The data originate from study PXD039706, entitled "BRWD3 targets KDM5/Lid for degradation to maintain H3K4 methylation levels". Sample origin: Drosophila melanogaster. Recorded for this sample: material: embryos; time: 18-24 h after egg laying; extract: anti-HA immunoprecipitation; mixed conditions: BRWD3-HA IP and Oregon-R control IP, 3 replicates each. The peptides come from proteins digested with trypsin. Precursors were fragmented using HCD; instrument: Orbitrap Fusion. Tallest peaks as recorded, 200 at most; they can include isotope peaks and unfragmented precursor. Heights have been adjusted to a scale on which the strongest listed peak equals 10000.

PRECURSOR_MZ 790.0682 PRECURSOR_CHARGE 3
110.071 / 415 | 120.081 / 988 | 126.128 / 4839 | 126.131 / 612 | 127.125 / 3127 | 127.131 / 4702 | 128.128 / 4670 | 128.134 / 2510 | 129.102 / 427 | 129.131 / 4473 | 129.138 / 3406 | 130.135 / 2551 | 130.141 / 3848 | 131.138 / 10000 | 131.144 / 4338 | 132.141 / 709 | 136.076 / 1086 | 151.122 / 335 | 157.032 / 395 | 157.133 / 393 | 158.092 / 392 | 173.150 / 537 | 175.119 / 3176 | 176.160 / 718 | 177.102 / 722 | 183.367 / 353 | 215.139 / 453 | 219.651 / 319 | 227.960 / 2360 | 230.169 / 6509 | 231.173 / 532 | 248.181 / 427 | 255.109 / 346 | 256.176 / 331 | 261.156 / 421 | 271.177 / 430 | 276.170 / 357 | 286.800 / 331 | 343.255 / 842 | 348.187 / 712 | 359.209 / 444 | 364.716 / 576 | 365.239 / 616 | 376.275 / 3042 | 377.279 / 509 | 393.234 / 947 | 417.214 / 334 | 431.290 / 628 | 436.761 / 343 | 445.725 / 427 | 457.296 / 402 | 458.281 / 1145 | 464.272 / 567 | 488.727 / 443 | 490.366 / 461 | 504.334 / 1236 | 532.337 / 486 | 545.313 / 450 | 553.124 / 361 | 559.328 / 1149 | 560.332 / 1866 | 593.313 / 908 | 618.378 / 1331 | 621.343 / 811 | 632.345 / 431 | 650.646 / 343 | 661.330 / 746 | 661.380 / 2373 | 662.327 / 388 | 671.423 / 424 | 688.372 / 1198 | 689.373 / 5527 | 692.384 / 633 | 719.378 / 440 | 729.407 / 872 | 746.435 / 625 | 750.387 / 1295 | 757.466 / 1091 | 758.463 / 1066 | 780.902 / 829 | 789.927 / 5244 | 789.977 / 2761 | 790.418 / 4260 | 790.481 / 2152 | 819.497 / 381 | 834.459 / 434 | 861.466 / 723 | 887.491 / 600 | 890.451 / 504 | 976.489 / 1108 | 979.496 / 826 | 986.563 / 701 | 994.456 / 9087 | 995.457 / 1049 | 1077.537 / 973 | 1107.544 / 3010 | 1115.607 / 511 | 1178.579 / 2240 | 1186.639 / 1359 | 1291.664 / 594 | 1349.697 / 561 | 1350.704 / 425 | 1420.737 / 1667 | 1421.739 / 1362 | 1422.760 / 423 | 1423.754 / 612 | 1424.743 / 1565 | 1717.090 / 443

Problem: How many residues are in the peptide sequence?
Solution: 15 residues in total.

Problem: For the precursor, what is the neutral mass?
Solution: The expression (m/z − 1.00728) × 3 evaluates to 2367.183 Da.

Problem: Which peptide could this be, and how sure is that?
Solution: [+229.1629]-K[+100.0160]YEEDLALTDDQNQK[+229.1629] - fairly confident, 90%

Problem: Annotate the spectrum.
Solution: 376.275 is y1+, 504.334 is y2+, 618.378 is y3+, 746.435 is y4+, 861.466 is y5+, 976.489 is y6+, 1077.537 is y7+, 458.281 is b1+, 621.343 is b2+, 750.387 is b3+, 994.456 is b5+, 1107.544 is b6+, 1178.579 is b7+, 1291.664 is b8+, 729.407 is y4-NH3+, 488.727 is b5-H2O++, 136.076 is Imm-Y, 230.169 is intact tag, 126.128 is reporter ion, 126.131 is reporter ion, 127.125 is reporter ion, 127.131 is reporter ion, 128.128 is reporter ion, 128.134 is reporter ion, 129.131 is reporter ion, 129.138 is reporter ion, 130.135 is reporter ion, 130.141 is reporter ion, 131.138 is reporter ion, 131.144 is reporter ion, 132.141 is reporter ion M+1, 231.173 is intact tag M+1, 377.279 is y1+ M+1, 995.457 is b5+ M+1